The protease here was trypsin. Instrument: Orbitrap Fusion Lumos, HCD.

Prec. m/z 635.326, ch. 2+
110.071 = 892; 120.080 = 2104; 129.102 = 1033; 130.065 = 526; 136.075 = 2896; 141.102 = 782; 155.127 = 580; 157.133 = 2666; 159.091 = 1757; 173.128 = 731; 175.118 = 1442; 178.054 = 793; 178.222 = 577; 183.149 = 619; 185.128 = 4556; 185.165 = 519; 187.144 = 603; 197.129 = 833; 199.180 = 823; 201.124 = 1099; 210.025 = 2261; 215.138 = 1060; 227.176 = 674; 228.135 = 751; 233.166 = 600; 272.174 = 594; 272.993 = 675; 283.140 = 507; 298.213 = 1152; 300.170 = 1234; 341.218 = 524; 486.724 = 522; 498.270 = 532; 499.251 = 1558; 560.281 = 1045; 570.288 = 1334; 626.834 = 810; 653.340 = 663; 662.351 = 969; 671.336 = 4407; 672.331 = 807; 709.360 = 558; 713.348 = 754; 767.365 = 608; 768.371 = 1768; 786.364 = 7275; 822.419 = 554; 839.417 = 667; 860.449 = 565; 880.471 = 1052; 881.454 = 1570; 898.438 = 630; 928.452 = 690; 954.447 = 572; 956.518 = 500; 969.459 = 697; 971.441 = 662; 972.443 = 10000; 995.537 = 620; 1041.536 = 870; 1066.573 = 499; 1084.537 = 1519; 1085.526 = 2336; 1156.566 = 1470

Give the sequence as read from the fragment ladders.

The precursor's neutral mass is 1268.637 Da, given m/z 635.326 and charge 2+.

Reading the y ions from the C-terminus, with water plus a proton (19.018) as the start:
y? 499.251: +480.233 = an unresolved gap
y? 570.288: +71.037 = A
y? 671.336: +101.048 = T
y? 786.364: +115.028 = D
y? 972.443: +186.079 = W
y? 1156.566: +184.123 = a gap that fits A + L/I (order open)
From: last y ion; to: whole peptide (MH+); difference: 113.08 = L/I

b series | from N-terminus | start H+ (1.007):
b2 185.128: +184.121 = a gap that fits A + L/I (order open)
b3 298.213: +113.085 = L/I
b? 1085.526: +787.313 = an unresolved gap
Going from the last b ion to the whole peptide (MH+ minus water): 166.11 = R(+10.01)

Joining the ladders at b 185.128 and y 1156.566: 71.04 = A
Joining the ladders at b 1085.526 and y 499.251: 314.12 = a gap that fits Q + W (order open)

What the steps support is LALWDTA[314.12 Da]R[+10.0083]; they leave the rest open. Each L may be isoleucine.

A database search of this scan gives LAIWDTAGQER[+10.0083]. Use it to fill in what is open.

Gap 314.12 -> GQE (314.123)
Calculated mass 1268.639 Da; observed 1268.637 Da.

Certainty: confident, 99%
Fragment matches: y4 (499.25); y5 (570.29); y6 (671.34); y7 (786.36); y8 (972.44); y8++ (486.72); y10 (1156.57); b2 (185.13); b3 (298.21); b10 (1085.53); a2 (157.13); internal-IW-CO (272.17); internal-IW (300.17); immonium W (159.09)